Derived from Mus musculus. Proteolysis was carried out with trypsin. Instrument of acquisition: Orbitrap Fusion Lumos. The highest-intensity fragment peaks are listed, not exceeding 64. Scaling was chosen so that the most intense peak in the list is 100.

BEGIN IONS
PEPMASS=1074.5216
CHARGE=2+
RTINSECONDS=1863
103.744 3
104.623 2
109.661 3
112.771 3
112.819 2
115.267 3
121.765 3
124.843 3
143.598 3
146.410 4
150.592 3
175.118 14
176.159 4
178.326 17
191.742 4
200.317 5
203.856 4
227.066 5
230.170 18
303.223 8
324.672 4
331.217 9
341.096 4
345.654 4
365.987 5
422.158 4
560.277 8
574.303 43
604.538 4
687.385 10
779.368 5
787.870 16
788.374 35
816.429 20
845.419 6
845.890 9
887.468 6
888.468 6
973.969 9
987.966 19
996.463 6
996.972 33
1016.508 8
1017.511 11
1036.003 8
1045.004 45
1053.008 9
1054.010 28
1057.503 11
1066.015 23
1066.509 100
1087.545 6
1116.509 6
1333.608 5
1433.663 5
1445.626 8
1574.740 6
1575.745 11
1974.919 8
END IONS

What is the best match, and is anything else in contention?
(tmt)-TQDIEAEASEERQQER
Confidence in the match: 0.99

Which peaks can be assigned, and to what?
m/z 175.118: y1
m/z 230.170: intact tag
m/z 303.223: a1
m/z 331.217: b1
m/z 560.277: y4
m/z 574.303: b3
m/z 687.385: b4
m/z 787.870: y13++
m/z 816.429: b5
m/z 845.419: y6
m/z 887.468: b6
m/z 888.468: b6 isotope
m/z 1016.508: b7
m/z 1066.015: parent-NH3++
m/z 1087.545: b8
m/z 1574.740: y13
m/z 1575.745: y13 isotope

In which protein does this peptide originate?
Isoform 2 of Sarcalumenin (Srl, Q7TQ48-1), residues 434 to 449.